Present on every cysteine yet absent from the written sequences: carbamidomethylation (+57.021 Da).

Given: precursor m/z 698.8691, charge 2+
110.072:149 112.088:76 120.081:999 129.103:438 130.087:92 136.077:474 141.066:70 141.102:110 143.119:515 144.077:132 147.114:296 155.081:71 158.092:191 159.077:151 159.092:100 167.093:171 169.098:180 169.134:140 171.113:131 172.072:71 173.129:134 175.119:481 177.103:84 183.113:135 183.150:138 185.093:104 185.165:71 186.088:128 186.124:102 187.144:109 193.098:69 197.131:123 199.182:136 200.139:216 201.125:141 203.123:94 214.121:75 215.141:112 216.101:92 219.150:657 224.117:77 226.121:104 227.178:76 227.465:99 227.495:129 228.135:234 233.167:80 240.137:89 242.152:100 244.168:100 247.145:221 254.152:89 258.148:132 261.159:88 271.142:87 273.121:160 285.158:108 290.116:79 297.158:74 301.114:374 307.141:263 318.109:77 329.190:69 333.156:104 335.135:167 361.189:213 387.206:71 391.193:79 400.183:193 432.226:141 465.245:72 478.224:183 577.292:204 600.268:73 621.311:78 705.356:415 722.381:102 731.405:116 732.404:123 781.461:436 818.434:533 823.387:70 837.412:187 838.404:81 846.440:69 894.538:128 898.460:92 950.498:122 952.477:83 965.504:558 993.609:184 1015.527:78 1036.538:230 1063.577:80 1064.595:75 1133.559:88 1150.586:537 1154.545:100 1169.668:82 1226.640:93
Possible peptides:
1. FVNAFLQVSSER (very high)
PTMs: none
Theoretical neutral mass: 1395.7147 Da
Explained intensity: 36%
Bond coverage: 9 of 11
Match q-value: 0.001
Observed mass: 1395.724 Da
Stretches of unproven order: F1-V2, S10-E11
Marked peaks: 175.119 (y1); 391.193 (y3); 478.224 (y4); 577.292 (y5); 705.356 (y6); 818.434 (y7); 965.504 (y8); 1036.538 (y9); 1150.586 (y10); 247.145 (b2); 361.189 (b3); 432.226 (b4); 158.092 (y1-NH3); 1133.559 (y10-NH3); 219.150 (a2); 285.158 (int VNA); 333.156 (int NAF); 112.088 (Imm-R-NH3); 120.081 (Imm-F)

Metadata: Proteins were digested with trypsin. Spectra were recorded on Q Exactive HF using HCD fragmentation.